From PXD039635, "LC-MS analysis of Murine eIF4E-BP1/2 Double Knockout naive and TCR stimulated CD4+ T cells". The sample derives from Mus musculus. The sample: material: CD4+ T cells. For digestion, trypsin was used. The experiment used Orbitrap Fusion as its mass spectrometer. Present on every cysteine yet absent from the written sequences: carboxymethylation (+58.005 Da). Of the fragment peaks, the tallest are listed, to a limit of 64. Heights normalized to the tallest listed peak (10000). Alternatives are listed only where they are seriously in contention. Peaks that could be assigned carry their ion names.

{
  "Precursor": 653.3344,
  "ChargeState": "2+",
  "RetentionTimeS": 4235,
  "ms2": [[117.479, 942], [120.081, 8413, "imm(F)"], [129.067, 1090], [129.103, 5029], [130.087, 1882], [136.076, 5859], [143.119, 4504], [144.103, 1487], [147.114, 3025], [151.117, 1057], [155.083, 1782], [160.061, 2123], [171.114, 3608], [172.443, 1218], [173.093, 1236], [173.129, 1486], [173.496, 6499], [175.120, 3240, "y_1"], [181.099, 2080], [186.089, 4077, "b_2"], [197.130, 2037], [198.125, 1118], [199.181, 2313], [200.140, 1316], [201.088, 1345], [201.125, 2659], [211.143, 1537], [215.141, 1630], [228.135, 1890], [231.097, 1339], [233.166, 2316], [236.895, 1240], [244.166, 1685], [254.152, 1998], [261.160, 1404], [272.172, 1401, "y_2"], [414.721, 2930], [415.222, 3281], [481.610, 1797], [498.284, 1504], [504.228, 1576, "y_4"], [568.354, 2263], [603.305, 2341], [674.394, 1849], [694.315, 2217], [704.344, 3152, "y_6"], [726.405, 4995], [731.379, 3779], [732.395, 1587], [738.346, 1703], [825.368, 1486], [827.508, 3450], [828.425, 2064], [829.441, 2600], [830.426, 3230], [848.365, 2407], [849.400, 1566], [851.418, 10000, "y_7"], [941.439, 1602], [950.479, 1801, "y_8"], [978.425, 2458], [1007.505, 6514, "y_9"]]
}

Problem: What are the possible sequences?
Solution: {"ANLGVFTVCAPR": "firm"}